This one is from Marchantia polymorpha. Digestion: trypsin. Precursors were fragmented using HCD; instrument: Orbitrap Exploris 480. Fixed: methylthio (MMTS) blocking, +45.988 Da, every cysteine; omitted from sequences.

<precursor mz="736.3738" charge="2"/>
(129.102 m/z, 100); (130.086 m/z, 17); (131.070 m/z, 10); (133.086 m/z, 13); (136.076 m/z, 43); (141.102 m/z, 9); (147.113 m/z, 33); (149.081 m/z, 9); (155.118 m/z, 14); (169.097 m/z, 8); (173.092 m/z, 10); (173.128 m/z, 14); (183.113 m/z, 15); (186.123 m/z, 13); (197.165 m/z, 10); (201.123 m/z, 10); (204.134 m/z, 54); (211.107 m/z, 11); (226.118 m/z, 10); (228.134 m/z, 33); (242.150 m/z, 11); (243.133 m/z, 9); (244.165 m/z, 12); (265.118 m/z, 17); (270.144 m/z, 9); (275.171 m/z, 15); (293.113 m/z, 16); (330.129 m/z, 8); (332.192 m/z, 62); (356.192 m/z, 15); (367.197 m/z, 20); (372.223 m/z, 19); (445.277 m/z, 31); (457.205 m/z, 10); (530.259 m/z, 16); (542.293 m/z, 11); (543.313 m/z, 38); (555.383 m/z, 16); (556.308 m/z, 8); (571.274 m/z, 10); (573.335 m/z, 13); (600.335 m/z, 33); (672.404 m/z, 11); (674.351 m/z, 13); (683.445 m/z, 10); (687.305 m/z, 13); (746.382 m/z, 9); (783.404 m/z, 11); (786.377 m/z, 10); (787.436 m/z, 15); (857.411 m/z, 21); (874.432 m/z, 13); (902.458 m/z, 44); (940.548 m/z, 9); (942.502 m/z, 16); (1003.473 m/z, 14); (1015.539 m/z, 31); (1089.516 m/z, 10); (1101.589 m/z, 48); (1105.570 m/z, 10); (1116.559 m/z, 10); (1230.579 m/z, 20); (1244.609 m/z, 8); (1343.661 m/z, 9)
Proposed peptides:
1. VQQLEAEMPAVEK (99%)
Molecular formula: C63H106N16O22S
Calculated monoisotopic mass: 1470.7388 Da
Explained intensity: 27%
Cleavages seen: 7 of 12
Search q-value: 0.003
Observed mass: 1470.733 Da
Residues whose order the peaks leave open: V1-Q2, A6-E7, P9-E12
Interpreted peaks:
129.102: y1-H2O
543.313: y5
228.134: b2
147.113: y1
857.411: y8-NH3
130.086: y1-NH3
356.192: b3
1003.473: y9
674.351: y6
874.432: y8
211.107: b2-NH3
1116.559: y10
1244.609: y11